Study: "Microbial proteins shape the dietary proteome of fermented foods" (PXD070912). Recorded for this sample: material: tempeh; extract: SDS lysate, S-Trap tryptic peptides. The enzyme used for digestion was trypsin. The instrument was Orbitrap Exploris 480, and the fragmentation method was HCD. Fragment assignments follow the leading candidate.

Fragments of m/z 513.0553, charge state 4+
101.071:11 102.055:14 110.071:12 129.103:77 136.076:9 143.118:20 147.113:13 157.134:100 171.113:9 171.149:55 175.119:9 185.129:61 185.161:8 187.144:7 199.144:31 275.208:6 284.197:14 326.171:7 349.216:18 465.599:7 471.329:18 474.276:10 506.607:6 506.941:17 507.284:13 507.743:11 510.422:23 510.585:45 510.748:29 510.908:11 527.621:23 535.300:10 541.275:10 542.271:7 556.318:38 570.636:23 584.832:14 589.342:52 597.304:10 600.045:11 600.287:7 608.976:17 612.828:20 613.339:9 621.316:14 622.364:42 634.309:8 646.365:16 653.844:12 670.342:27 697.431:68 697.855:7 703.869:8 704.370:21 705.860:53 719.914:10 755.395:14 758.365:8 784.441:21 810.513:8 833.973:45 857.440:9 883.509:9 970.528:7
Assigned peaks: 102.055 -> imm E | 129.103 -> y(1)-H2O+ | 147.113 -> y(1)+ | 157.134 -> a(2)+ | 185.129 -> b(2)+ | 275.208 -> y(2)+ | 284.197 -> b(3)+ | 326.171 -> int EPV | 349.216 -> y(6)++ | 471.329 -> y(4)+ | 556.318 -> y(14)+++ | 589.342 -> y(15)+++ | 622.364 -> y(16)+++ | 697.431 -> y(6)+ | 719.914 -> y(12)++ | 784.441 -> y(13)++ | 810.513 -> y(7)+ | 833.973 -> y(14)++ | 883.509 -> y(15)++
Possible sequences: {"ALVVVEKENEKIPEPVKK": "very strong"}
PTMs: none; Formula: C93H161N23O28; Calculated mass: 2048.1881 Da; Precursor mass error: +1.9 ppm; Explained intensity: 47%; Precursor neutral mass: 2048.192 Da